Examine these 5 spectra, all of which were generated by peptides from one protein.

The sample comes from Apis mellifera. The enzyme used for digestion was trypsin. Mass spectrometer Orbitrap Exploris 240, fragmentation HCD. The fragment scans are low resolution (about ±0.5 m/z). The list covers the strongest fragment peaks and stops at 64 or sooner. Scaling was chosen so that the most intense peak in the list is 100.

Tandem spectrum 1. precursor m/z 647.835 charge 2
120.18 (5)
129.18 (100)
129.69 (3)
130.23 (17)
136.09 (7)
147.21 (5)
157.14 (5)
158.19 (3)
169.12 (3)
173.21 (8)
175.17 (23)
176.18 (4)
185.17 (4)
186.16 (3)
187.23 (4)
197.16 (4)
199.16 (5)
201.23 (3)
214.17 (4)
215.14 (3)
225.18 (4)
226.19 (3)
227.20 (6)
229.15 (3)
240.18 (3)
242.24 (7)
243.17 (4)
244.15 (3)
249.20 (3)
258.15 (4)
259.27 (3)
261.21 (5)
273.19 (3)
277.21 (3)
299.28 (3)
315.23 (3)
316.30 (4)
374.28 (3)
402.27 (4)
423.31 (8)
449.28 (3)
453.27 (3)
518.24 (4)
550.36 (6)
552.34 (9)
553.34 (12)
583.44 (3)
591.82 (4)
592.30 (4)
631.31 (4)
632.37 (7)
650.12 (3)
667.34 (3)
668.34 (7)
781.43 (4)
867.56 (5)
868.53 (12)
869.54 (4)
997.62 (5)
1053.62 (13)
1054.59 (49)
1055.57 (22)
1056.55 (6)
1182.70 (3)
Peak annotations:
ion	m/z
y1	175.17
y3	453.27
y4	552.34
y5	667.34
y7	867.56
y9	1053.62
b2	242.24
b3	299.28
y1-H2O	157.14
y2-NH3	273.19
b2-NH3	225.18
a2	214.17
Y immonium	136.09
Top hit: LKGESIDVYDR
Estimated probability: 98%

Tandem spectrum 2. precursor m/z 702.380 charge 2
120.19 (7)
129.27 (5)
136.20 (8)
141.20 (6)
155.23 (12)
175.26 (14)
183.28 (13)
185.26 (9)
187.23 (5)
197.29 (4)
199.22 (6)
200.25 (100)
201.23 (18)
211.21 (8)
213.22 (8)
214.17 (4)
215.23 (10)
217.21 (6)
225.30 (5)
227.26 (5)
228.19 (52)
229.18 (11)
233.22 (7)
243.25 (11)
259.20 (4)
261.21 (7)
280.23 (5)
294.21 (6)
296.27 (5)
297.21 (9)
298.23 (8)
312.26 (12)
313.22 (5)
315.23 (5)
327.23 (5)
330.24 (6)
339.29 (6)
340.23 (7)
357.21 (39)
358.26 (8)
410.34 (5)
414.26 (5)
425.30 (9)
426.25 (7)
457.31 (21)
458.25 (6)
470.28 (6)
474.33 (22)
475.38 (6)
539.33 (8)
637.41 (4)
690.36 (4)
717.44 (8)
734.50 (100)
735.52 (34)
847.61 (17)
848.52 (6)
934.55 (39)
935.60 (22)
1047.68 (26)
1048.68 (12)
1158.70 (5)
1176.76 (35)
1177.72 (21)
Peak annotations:
ion	m/z
y1	175.26
y4	474.33
y5	637.41
y6	734.50
y7	847.61
y8	934.55
y9	1047.68
y10	1176.76
b2	228.19
b3	357.21
b4	470.28
y2-NH3	259.20
y4-NH3	457.31
y6-NH3	717.44
y10-H2O	1158.70
b2-NH3	211.21
b3-H2O	339.29
b3-NH3	340.23
b5-H2O	539.33
a2	200.25
Y immonium	136.20
b3+i	358.26
y4-NH3+i	458.25
y4+i	475.38
y6+i	735.52
y7+i	848.52
y8+i	935.60
y9+i	1048.68
y10+i	1177.72
Top hit: NIELSLPYPTTR
Estimated probability: 99%

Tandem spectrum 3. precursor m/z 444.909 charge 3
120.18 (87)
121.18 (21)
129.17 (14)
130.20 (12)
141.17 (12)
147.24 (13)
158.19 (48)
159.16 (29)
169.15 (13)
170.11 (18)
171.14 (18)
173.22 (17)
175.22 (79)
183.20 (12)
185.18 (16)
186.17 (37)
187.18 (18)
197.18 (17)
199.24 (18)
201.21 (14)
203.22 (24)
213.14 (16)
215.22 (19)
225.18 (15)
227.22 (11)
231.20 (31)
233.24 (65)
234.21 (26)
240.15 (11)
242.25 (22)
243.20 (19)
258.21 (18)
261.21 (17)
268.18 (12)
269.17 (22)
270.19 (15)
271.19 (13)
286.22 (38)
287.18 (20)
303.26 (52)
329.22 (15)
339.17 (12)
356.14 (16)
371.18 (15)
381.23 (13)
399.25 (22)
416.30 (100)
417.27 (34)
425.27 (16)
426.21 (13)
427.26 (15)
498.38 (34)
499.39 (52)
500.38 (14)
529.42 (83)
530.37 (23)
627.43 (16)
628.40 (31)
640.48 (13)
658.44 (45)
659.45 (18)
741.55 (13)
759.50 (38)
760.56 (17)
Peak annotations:
ion	m/z
y1	175.22
y2	303.26
y3	416.30
y4	529.42
y5	658.44
y6	759.50
b2	186.17
y3-NH3	399.25
y5-H2O	640.48
b2-NH3	169.15
b3-H2O	269.17
a2	158.19
y3+i	417.27
y4+i	530.37
y5+i	659.45
y6+i	760.56
Top hit: NATSSITEIIQR
Estimated probability: 99%

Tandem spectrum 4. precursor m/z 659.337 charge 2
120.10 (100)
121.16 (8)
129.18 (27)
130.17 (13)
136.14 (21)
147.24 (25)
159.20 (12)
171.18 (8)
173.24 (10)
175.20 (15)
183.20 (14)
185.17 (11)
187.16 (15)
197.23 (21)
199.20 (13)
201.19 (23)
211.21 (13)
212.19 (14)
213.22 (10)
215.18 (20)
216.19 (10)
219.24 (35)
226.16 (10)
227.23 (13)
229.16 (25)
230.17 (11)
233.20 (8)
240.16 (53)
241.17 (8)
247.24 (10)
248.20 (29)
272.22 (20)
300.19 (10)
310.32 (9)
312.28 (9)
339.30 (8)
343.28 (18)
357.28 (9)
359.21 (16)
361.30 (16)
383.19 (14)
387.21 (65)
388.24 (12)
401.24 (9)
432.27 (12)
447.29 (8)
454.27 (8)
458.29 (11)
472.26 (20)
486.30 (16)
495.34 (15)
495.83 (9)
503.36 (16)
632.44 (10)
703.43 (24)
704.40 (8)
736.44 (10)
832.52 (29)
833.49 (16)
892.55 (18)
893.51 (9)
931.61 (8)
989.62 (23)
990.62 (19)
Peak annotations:
ion	m/z
y1	147.24
y2	248.20
y3	361.30
y4	432.27
y5	503.36
y6	632.44
y7	703.43
y8	832.52
y9	931.61
b2	240.16
b3	387.21
b4	486.30
y1-H2O	129.18
a2	212.19
a3	359.21
a4	458.29
y3-H2O or y7-H2O²⁺	343.28
F immonium	120.10
b3+i	388.24
y7+i	704.40
y8+i	833.49
Top hit: [Gln->pyro-Glu]-QQFVEAEAAITK
Estimated probability: 99%

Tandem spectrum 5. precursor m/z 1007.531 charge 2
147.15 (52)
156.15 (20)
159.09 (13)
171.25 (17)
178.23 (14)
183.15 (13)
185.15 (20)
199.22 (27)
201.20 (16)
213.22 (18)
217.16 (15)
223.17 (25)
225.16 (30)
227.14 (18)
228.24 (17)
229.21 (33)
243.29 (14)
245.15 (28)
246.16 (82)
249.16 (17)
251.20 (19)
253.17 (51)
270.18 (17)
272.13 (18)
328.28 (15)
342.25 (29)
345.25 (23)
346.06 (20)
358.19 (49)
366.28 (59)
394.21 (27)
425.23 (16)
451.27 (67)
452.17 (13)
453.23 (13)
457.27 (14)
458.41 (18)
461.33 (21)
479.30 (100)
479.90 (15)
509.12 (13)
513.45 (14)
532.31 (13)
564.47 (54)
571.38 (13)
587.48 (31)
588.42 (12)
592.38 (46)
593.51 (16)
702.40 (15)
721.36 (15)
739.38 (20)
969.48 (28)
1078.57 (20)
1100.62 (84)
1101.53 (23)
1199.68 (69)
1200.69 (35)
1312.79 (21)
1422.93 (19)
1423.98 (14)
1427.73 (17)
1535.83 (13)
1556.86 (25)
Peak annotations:
ion	m/z
y1	147.15
y2	246.16
y3	345.25
y4	458.41
y5	587.48
y6	702.40
y12	1422.93
y13	1535.83
b2	227.14
b3	342.25
b4	479.30
b5	592.38
b6	739.38
b8	969.48
b9	1100.62
b10	1199.68
b11	1312.79
b12	1427.73
b13	1556.86
y2-NH3	229.21
y3-NH3	328.28
b4-H2O	461.33
b6-H2O	721.36
a2	199.22
a4	451.27
a5	564.47
y5+i	588.42
b5+i	593.51
b9+i	1101.53
b10+i	1200.69
y12+i	1423.98
Top hit: LLDHIFDDMVIDELVVK
Estimated probability: 99%

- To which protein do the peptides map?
  Dolichyl-diphosphooligosaccharide--protein glycosyltransferase subunit 1 (Rpn1, A0A7M6UGK8).

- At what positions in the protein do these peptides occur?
  LLDHIFDDMVIDELVVK (354-370), NIELSLPYPTTR (379-390), NATSSITEIIQR (524-535), LKGESIDVYDR (536-546), QQFVEAEAAITK (580-591).

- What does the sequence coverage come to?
  11% of the protein: 64 of 608 residues.